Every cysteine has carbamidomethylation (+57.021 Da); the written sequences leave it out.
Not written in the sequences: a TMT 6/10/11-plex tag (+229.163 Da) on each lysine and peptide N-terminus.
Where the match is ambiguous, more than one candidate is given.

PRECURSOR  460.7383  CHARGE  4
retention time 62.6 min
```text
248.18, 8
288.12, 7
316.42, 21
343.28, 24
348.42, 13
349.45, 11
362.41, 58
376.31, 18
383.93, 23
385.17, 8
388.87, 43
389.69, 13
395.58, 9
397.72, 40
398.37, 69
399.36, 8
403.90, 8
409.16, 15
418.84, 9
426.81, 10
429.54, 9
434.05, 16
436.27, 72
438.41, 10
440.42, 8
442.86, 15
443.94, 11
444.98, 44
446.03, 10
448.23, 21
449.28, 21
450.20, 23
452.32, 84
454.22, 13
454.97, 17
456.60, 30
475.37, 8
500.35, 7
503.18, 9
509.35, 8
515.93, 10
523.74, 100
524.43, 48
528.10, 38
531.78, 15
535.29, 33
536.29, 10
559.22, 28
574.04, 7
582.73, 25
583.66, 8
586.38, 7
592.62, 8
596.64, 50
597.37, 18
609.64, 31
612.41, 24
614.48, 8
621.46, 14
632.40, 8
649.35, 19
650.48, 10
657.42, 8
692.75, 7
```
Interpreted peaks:
288.12 → y2 +LR
448.23 → y3 +C
535.29 → y4 +S
649.35 → y5 +N
523.74 → y8^2 +LFH
592.62 → y9^2 +H
343.28 → b1 +L
440.42 → b2 +P
657.42 → b4 +CG
397.72 → b5^2 +H
454.22 → b6^2 +L
528.10 → b7^2 +F
596.64 → b8^2 +H
436.27 → b9^3 +N
632.40 → y5-NH3
456.60 → precursor-H2O^4
536.29 → y4 iso1
650.48 → y5 iso1
Call: LPCGHLFHNSCLR
Match confidence: 99%
Could also be: -
Calculated monoisotopic mass: 1838.9235 Da
Precursor error: +0.3 ppm
Matched intensity: 36%
Bonds covered: 10 of 12
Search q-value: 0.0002
Protein: E3 ubiquitin-protein ligase AMFR (AMFR, Q9UKV5)
Protein positions: 354-366
Protein's organism: Homo sapiens
Measured neutral mass: 1838.924 Da
Stretches of unproven order: C3-G4, L12-R13

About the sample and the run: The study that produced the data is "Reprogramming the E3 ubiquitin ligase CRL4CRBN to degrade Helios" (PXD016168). Source species: Homo sapiens. The sample: run type: fraction series; strain: Jurkat; material: cells; health: T-cell acute lymphoblastic leukemia cell line; time: 4 hours; tmt channels: vehicle (DMSO) x3, ALV1 1 µM, ALV2 1 µM; fraction: 21. Proteolysis was carried out with trypsin. The fragmentation method was CID, and the measurements were made on Orbitrap Fusion Lumos. Fragments were measured at unit resolution, so match them within 0.5 m/z.